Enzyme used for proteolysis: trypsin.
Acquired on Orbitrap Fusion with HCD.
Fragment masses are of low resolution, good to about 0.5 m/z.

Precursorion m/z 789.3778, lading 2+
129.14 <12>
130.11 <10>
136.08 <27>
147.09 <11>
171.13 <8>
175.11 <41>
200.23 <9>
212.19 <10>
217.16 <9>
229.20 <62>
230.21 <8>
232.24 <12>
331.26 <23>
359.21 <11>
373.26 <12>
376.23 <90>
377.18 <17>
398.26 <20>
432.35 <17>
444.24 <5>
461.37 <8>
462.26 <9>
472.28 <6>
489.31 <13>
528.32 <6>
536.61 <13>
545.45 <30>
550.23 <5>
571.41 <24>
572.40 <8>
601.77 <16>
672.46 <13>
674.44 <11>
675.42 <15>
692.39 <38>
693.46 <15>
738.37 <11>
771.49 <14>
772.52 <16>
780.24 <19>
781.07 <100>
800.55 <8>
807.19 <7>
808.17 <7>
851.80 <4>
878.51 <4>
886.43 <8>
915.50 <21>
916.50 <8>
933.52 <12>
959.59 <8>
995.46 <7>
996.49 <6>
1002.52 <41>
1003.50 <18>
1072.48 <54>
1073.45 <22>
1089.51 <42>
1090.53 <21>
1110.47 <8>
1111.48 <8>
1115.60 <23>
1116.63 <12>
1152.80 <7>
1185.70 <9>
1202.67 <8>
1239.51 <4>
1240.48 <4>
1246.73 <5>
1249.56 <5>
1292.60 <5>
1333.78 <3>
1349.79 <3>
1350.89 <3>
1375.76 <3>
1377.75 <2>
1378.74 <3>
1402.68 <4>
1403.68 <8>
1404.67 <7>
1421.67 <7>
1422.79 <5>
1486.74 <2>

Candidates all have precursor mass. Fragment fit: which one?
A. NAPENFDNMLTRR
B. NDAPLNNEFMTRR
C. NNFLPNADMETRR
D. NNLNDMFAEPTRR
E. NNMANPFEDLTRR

Result: C, NNFLPNADMETRR. b and y ions with a match: 5 for A, 7 for B, 18 for C, 8 for D and 8 for E.

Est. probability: 0.99
Peak assignments: 175.11 y_1, 212.19 b_2-NH3, 229.20 b_2, 331.26 y_2, 359.21 b_3-NH3, 376.23 b_3, 377.18 b_3 isotope, 432.35 y_3, 461.37 a_4, 472.28 b_4-NH3, 489.31 b_4, 545.45 y_9 2+, 601.77 y_10 2+, 674.44 y_5-H2O, 675.42 y_11 2+ or y_5-NH3, 692.39 y_5, 693.46 y_5 isotope, 771.49 b_7, 780.24 parent-H2O 2+, 878.51 y_7, 886.43 b_8, 1072.48 y_9-NH3, 1073.45 y_9-NH3 isotope, 1089.51 y_9, 1090.53 y_9 isotope, 1185.70 y_10-NH3, 1202.67 y_10, 1349.79 y_11, 1350.89 y_11 isotope, 1375.76 a_12, 1403.68 b_12, 1404.67 b_12 isotope